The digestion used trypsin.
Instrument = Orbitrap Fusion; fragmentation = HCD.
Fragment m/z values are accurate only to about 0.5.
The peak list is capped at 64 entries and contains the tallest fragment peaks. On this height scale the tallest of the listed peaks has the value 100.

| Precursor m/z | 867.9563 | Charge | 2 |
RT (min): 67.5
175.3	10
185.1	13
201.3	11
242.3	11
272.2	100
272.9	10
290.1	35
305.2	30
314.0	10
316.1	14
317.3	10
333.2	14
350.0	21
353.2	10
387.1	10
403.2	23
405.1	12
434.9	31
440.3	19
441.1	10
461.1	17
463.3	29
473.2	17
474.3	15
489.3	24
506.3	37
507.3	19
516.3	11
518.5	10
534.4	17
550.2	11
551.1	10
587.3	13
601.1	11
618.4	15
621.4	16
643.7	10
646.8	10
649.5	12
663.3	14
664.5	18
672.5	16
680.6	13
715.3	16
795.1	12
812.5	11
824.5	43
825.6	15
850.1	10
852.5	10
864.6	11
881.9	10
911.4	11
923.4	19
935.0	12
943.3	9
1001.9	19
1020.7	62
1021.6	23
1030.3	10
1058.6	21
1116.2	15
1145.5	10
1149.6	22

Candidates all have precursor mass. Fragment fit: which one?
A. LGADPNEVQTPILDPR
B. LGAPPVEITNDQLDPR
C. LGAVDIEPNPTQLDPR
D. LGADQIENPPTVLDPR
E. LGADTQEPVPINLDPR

It's E: LGADTQEPVPINLDPR.

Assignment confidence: near certain, 99%
Peak labels:
ion	m/z
y2	272.2
y3	387.1
y7	824.5
y8	923.4
y9	1020.7
y10	1149.6
b3	242.3
b7	715.3
b9	911.4
b5-H2O	440.3
y7 iso1	825.6
y9 iso1	1021.6